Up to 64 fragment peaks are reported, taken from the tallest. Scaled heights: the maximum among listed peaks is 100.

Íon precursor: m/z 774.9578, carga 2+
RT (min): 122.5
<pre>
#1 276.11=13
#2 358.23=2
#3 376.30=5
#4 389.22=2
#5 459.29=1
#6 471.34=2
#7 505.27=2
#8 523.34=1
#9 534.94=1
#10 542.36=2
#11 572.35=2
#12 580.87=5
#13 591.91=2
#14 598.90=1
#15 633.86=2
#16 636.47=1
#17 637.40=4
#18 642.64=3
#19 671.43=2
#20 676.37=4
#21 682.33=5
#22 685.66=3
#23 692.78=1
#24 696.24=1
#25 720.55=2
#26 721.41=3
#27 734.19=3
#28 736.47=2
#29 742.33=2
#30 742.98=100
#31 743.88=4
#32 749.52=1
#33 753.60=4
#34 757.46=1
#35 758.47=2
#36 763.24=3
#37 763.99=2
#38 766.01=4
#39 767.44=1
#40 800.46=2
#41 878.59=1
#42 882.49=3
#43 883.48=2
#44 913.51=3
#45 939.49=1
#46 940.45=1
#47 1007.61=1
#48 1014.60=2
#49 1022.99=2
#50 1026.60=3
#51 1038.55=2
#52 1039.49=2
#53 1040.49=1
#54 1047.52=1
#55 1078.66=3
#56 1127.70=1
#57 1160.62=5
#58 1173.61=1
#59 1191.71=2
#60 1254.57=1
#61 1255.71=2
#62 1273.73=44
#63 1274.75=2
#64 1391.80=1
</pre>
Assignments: 376.30 = y1, 523.34 = y2, 636.47 = y3, 1078.66 = y7, 1191.71 = y8, 358.23 = b1, 671.43 = b4, 800.46 = b5, 913.51 = b6, 1026.60 = b7, 766.01 = parent-18^2
Assignment: [+229.1629]-QLAEEILM[+15.9949]K[+229.1629], probability 90%
Modified residues: a TMT 6/10/11-plex tag on the N-terminus, oxidation on M8 and a TMT 6/10/11-plex tag on K9 | Calculated monoisotopic mass: 1547.8999 Da | Explained intensity: 10% | Backbone bonds with an ion: 7 of 8 | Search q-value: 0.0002 | Measured neutral mass: 1547.901 Da | Stretches of unproven order: A3-E4

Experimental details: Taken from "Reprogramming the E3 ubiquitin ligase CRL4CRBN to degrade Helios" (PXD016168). The sample derives from Homo sapiens. Sample conditions: run type: fraction series; strain: Jurkat; material: cells; health: T-cell acute lymphoblastic leukemia cell line; time: 4 hours; tmt channels: vehicle (DMSO) x3, ALV1 1 µM, ALV2 1 µM; fraction: 3. Cleavage enzyme: trypsin. Mass spectrometer Orbitrap Fusion Lumos, fragmentation CID. Fragment m/z values are accurate only to about 0.5.